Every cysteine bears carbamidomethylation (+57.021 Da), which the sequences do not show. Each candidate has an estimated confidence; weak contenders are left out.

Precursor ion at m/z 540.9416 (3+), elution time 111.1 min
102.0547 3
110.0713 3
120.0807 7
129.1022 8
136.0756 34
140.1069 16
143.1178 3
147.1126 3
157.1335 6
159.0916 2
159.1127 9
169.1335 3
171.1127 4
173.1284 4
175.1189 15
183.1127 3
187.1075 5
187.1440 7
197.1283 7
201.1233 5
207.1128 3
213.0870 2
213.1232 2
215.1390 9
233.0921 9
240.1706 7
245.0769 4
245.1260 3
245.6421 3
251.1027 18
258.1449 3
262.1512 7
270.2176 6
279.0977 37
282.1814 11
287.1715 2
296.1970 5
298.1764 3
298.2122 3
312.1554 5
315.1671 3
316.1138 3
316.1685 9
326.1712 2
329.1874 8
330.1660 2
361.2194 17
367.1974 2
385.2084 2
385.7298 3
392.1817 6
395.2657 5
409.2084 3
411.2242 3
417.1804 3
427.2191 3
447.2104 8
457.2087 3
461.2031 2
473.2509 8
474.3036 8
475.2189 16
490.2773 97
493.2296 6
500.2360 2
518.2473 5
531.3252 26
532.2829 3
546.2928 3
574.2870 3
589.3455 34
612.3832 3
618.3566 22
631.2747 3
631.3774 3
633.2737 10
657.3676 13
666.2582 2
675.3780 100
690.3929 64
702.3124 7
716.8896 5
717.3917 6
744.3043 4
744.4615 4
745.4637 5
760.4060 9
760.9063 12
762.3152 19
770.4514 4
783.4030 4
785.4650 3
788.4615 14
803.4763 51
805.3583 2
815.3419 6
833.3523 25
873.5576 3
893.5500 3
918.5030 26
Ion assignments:
m/z 175.1189: y1 +R
m/z 262.1512: y2 +S
m/z 361.2194: y3 +V
m/z 474.3036: y4 +L
m/z 531.3252: y5 +G
m/z 618.3566: y6 +S
m/z 675.3780: y7 +G
m/z 788.4615: y8 +L
m/z 316.1685: b2 +K(prop)M
m/z 447.2104: b3 +M
m/z 518.2473: b4 +A
m/z 633.2737: b5 +D
m/z 762.3152: b6 +E
m/z 833.3523: b7 +A
m/z 417.1804: b7²⁺
m/z 245.1260: y2-NH3
m/z 657.3676: y7-H2O
m/z 329.1874: y7-H2O²⁺
m/z 770.4514: y8-H2O
m/z 385.7298: y8-H2O²⁺
m/z 500.2360: b4-H2O
m/z 744.3043: b6-H2O
m/z 815.3419: b7-H2O
m/z 493.2296: b9-H2O²⁺
m/z 157.1335: a1
m/z 805.3583: a7
m/z 258.1449: internal-LGS
m/z 315.1671: internal-LGSG
m/z 316.1138: internal-ADE
m/z 102.0547: E immonium
Assignment: K(prop)MMADEALGSGLVSR
Chance of being right: 85%
Close rivals: something else [15%]
Modified residues: propionylation on K1 | Formula: C67H117N19O23S2 | Theoretical neutral mass: 1619.8011 Da | Error: +1.1 ppm | Bonds covered: 13 of 14 | Order not fixed by the main ion series: K1-M2

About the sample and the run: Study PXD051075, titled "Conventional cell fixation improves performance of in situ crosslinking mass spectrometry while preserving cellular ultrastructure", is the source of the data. Species listed for the study: Escherichia coli and Homo sapiens. Sample conditions: strain: A549; material: cells; treatment: no fixation; dose: 1 mM labeling reagent; time: 30 min labeling; medium: Ham's F-12K with 10% FBS. The digesting enzyme was trypsin. The mass spectrometer used was Orbitrap Eclipse, with HCD as the fragmentation method.